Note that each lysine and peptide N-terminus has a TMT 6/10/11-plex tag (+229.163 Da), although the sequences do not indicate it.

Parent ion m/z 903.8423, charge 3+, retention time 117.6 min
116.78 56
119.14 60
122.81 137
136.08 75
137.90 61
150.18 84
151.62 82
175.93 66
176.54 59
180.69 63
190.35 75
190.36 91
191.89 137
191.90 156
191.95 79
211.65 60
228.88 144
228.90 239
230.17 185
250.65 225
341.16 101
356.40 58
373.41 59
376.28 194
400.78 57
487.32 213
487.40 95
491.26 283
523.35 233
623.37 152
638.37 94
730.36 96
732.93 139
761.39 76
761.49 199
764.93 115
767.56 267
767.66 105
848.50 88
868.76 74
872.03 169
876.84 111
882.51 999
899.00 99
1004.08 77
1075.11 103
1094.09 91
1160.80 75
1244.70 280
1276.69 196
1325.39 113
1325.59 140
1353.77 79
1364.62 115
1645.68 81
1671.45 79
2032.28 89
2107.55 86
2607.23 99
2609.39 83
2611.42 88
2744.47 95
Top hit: M(ox)LAAAANKPADETTIVDFK
Confidence in the match: 90%
Modified residues: oxidation on M1; Calculated monoisotopic mass: 2708.5027 Da; Matched intensity: 26%; Cleavages seen: 6 of 18; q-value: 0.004; Protein: Tagatose 1,6-diphosphate aldolase (lacD, A0AAP8LVI2); Position in protein: 37-55; Residues whose order the peaks leave open: M1-A3, A4-K8, P9-D11, E12-V16
Peak annotations:
cleaved tag 230.17
y1 376.28
y2 523.35
b8++ 623.37
y3 638.37
b11++ 764.93
parent-CH4SO+++ 882.51
y16++ 1075.11
b17++ 1094.09

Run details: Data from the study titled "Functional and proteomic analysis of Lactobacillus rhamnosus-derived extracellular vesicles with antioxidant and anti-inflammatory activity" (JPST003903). The sample was prepared from Lacticaseibacillus rhamnosus. Recorded for this sample: strain: BS-Pro-8 (KCTC 15876BP); material: bacterial vesicles (extracellular vesicles and cell-derived vesicles, pooled); method: TMT 6-plex, nano-LC C18, Orbitrap Exploris 480; tmt channels: extracellular vesicles and cell-derived vesicles. Digestion was done with trypsin. Ion dissociation was performed by HCD.